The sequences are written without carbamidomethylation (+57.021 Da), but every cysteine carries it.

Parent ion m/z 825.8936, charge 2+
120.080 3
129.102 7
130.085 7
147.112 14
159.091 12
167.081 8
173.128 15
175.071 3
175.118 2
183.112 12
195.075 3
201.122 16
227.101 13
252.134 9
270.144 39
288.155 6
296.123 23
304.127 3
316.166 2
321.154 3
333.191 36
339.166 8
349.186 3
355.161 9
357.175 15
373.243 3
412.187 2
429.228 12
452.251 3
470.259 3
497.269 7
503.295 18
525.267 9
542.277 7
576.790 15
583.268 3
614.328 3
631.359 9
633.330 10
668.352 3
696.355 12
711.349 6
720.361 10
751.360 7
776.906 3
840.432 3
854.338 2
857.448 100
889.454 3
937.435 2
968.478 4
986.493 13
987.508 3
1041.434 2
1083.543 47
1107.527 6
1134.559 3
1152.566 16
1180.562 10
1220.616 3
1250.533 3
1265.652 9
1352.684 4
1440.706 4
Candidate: ISSLS(ph)PEPEQGIWK (99%)
Modified residues: phosphorylation on S5
Chemical formula: C71H112N17O26P
Matched intensity: 79%
Protein: Protein FAM76B (fam76b, Q566M1)
Measured neutral mass: 1649.773 Da
Residues the ladder does not order: I1-S2, P8-E9, G11-I12
Peak identities: [(857.448, "y7"), (1083.543, "y9"), (270.144, "b3-H2O"), (333.191, "y2"), (503.295, "y4"), (1152.566, "y10-H3PO4"), (201.122, "b2"), (576.790, "y10-H3PO4++"), (173.128, "a2"), (147.112, "y1"), (986.493, "y8"), (227.101, "internal PE"), (159.091, "immonium W"), (429.228, "y7++"), (183.112, "b2-H2O"), (696.355, "b7-H3PO4"), (720.361, "y13-H3PO4++"), (633.330, "y11-H3PO4++"), (631.359, "y5"), (525.267, "internal PEQGI"), (355.161, "internal PEQ"), (1265.652, "y11-H3PO4"), (129.102, "y1-H2O"), (542.277, "y9++"), (130.085, "y1-NH3"), (288.155, "b3"), (711.349, "internal PEQGIW"), (1107.527, "b11-H3PO4"), (968.478, "y8-H2O"), (1352.684, "y12-H3PO4"), (614.328, "y5-NH3"), (776.906, "p-H3PO4++"), (175.071, "internal SS"), (987.508, "y8 iso1"), (1220.616, "b12-H3PO4"), (470.259, "b5-H3PO4"), (1250.533, "y10"), (316.166, "y2-NH3"), (412.187, "internal PEQG")]

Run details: Sample from Xenopus tropicalis. Experimental condition: material: whole embryo lysate, soluble fraction; genotype: wild type; treatment: uninjected control; time: stage 12. For these measurements the instrument was LTQ Orbitrap Elite.